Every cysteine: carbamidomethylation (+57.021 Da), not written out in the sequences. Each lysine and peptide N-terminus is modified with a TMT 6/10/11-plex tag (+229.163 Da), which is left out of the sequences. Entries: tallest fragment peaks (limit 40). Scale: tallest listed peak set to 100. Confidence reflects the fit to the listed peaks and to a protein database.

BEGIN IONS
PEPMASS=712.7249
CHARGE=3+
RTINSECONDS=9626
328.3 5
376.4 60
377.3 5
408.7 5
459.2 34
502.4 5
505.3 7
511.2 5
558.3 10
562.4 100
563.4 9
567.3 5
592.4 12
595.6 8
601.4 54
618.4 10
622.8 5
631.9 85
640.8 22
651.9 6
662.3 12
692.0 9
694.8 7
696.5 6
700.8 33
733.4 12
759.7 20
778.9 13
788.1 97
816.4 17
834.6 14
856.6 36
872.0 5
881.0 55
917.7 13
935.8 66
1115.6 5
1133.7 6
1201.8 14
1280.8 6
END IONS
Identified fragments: 376.4 [y1], 562.4 [y2], 856.6 [y4], 502.4 [y5^2], 1201.8 [y7], 601.4 [y7^2], 651.9 [y8^2], 662.3 [b4], 733.4 [b5], 834.6 [b6], 935.8 [b7], 1133.7 [b9], 567.3 [b9^2], 1280.8 [b10], 640.8 [b10^2], 788.1 [b12^2], 592.4 [y7-18^2], 816.4 [b6-18], 917.7 [b7-18], 459.2 [b7-18^2], 1115.6 [b9-18], 558.3 [b9-18^2], 631.9 [b10-18^2], 778.9 [b12-18^2], 505.3 [a3], 563.4 [y2 13C]
Peptide candidates:
  FVGEATTPTFFFWK - very strong, 99%
Modifications: only the fixed ones | Calculated monoisotopic mass: 2135.1497 Da | Precursor mass error: +1.5 ppm | Matched intensity: 80% | Bond coverage: 8 of 13 | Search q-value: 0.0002 | Species: Paratrimastix pyriformis | Precursor neutral mass: 2135.153 Da

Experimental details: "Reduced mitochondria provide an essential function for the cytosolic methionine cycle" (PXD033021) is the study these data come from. The sample under study is from Paratrimastix pyriformis. Sample conditions: material: cells; tmt channels: differential centrifugation subcellular fractions (LOPIT). Enzyme: trypsin. Run on Orbitrap Fusion, fragmented with CID. Fragment tolerance: 0.5 m/z.